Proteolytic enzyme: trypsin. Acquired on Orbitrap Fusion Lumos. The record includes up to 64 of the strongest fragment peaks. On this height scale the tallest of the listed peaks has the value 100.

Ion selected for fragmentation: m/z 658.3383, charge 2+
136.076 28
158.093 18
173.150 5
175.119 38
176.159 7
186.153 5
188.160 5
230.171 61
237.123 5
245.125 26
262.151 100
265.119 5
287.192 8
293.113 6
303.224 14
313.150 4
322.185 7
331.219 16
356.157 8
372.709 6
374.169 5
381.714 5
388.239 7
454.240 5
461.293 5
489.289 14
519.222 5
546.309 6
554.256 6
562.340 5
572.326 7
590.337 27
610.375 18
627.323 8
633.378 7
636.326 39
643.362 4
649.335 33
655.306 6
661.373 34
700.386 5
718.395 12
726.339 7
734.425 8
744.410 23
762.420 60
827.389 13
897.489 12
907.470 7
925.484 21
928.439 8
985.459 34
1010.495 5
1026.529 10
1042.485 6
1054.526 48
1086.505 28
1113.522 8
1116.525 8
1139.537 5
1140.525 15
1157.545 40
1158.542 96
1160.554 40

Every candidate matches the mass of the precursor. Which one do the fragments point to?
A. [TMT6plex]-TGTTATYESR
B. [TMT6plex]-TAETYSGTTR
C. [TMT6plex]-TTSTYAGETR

Choose A, [TMT6plex]-TGTTATYESR.

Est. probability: 99%
Peak annotations: 262.151 is y2 | 230.171 is cleaved tag | 762.420 is b6 | 1054.526 is b8 | 175.119 is y1 | 661.373 is b5 | 985.459 is y9 | 649.335 is precursor-H2O²⁺ | 136.076 is imm Y | 590.337 is b4 | 245.125 is y2-NH3 | 744.410 is b6-H2O | 925.484 is b7 | 158.093 is y1-NH3 | 331.219 is b1 | 303.224 is a1 | 489.289 is b3 | 827.389 is y7 | 897.489 is a7 | 1026.529 is a8 | 734.425 is a6 | 928.439 is y8 | 572.326 is b4-H2O | 633.378 is a5 | 388.239 is b2 | 907.470 is b7-H2O | 726.339 is y6 | 293.113 is YE internal | 554.256 is y4 | 655.306 is y5 | 374.169 is y3-NH3 | 265.119 is TY internal | 461.293 is a3 | 237.123 is TY-CO internal | 562.340 is a4 | 643.362 is b5-H2O